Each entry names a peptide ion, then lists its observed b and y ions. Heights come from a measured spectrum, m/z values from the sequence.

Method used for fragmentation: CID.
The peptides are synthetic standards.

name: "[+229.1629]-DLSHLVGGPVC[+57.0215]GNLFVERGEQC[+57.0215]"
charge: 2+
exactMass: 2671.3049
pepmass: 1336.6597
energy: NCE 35
masses: [1990.947, 1877.863, 1795.936, 1778.795, 1721.773, 1664.752, 1648.868, 1535.784, 1468.631, 1421.741, 1364.719, 1308.600, 1251.579, 1204.689, 1183.610, 1137.536, 1108.023, 1105.620, 1090.578, 1024.452, 1008.568, 951.546, 948.006, 939.435, 898.472, 894.525, 889.901, 877.383, 861.390, 832.880, 795.456, 778.315, 768.396, 734.819, 682.372, 654.804, 649.272, 545.313, 493.171, 458.281]
heights: [6, 24, 9, 82, 28, 21, 7, 7, 31, 6, 6, 27, 4, 21, 36, 13, 36, 18, 12, 19, 24, 28, 6, 6, 4, 69, 6, 25, 3, 3, 100, 6, 34, 4, 51, 25, 18, 31, 4, 9]
ion: ["y18", "y17", "b15", "y16", "y15", "y14", "b14", "b13", "y12", "b12", "b11", "y11", "y10", "b10", "b20++", "y9", "y20++", "b9", "b18++", "y8", "b8", "b7", "b16++", "y17++", "b15++", "b6", "y16++", "y7", "y15++", "y14++", "b5", "y6", "b13++", "y12++", "b4", "y11++", "y5", "b3", "y4", "b2"]

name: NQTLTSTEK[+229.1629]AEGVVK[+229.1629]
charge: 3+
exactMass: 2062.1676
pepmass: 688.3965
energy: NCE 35
masses: [1232.668, 975.070, 911.040, 875.411, 860.516, 844.457, 831.514, 803.974, 794.923, 760.477, 753.451, 746.368, 745.388, 716.878, 709.935, 659.411, 652.356, 645.320, 631.434, 616.838, 594.889, 574.413, 558.288, 475.344, 457.241, 380.742, 376.276, 344.156, 243.109]
heights: [1, 1, 67, 6, 48, 43, 23, 82, 100, 29, 28, 6, 31, 53, 16, 25, 34, 8, 66, 24, 16, 29, 9, 86, 7, 1, 41, 4, 7]
ion: ["b9", "y14++", "y13++", "b8", "y12++", "b14++", "y6", "y11++", "b13++", "y5", "y10++", "b7", "b12++", "b11++", "y9++", "y8++", "b10++", "b6", "y4", "b9++", "y7++", "y3", "b5", "y2", "b4", "y5++", "y1", "b3", "b2"]

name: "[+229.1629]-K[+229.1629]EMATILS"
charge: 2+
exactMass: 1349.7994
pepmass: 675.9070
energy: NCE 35
masses: [1132.680, 1019.596, 918.548, 847.511, 716.471, 635.343, 623.386, 587.428, 566.844, 510.302, 459.778]
heights: [4, 6, 4, 2, 2, 1, 82, 3, 100, 99, 16]
ion: ["b6", "b5", "b4", "b3", "b2", "y6", "b7++", "b1", "b6++", "b5++", "b4++"]

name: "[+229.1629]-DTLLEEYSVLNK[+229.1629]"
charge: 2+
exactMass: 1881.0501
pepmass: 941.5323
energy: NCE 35
masses: [1537.867, 1506.789, 1436.820, 1392.746, 1323.736, 1279.662, 1210.652, 1180.594, 1093.562, 1081.609, 952.567, 930.498, 801.456, 789.503, 769.437, 718.914, 702.471, 672.413, 605.829, 603.403, 559.329, 541.308, 490.319, 476.787, 446.245, 376.276, 345.197]
heights: [29, 23, 22, 38, 60, 21, 92, 43, 60, 88, 62, 42, 100, 79, 5, 2, 40, 85, 3, 70, 62, 11, 53, 2, 39, 50, 41]
ion: ["y11", "b11", "y10", "b10", "y9", "b9", "y8", "b8", "b7", "y7", "y6", "b6", "b5", "y5", "y11++", "y10++", "y4", "b4", "y8++", "y3", "b3", "y7++", "y2", "y6++", "b2", "y1", "b1"]